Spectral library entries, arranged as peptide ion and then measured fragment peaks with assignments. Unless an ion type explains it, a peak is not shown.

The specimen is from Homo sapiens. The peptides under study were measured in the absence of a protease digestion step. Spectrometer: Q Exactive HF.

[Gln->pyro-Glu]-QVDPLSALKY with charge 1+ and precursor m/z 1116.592
84.0809 17 immonium K-NH3
280.1649 53 internal PLS-H2O
298.1760 23 internal PLS
310.1746 25 y(2)
369.2110 18 internal PLSA
395.1918 19 a(4)
423.1867 100 b(4)
423.2603 6 y(3)
482.2978 12 internal PLSAL
508.2753 28 a(5)
536.2729 36 b(5)
581.3294 8 y(5)
605.2911 30 b(6)-H2O
623.3010 9 b(6)
676.3362 8 b(7)-H2O
791.4571 9 y(7)
Assignment confidence: 0.99